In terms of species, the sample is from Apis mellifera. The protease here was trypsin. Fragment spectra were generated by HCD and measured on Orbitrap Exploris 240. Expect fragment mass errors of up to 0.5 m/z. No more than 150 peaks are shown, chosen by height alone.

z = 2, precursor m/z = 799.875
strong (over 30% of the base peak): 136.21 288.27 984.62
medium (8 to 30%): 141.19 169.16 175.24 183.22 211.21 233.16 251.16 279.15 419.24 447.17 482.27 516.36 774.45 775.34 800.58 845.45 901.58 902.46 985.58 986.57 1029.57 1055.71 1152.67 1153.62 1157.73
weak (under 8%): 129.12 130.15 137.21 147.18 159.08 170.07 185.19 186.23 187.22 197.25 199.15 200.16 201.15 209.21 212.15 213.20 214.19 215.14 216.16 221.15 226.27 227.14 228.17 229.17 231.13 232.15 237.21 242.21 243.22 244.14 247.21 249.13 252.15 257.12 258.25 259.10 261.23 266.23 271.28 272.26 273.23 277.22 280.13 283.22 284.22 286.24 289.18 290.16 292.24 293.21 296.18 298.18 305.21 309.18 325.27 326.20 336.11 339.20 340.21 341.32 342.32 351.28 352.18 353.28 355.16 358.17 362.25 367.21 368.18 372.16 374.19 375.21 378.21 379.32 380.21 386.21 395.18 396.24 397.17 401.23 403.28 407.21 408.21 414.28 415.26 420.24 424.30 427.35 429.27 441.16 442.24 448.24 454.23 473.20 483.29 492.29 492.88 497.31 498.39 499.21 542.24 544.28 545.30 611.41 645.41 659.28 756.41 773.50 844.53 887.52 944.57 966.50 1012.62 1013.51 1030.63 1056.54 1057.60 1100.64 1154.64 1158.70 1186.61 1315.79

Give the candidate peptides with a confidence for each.
YDYGAQGAQELDLR
Est. probability: 0.99

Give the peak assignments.
288.27 y2, 175.24 y1, 901.58 y8, 279.15 b2, 251.16 a2, 902.46 y8+i, 1029.57 y9, 516.36 y4, 1157.73 y11, 1030.63 y9+i, 645.41 y5, 1100.64 y10, 773.50 y6, 403.28 y3, 844.53 y7, 261.23 b2-H2O, 386.21 y3-NH3, 1158.70 y11+i, 756.41 y6-NH3, 542.24 a5

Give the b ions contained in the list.
b2.

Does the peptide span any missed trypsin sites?
No missed sites.

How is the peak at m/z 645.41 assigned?
It is y5 at m/z 645.41: the last 5 residues (ELDLR), charge 1+.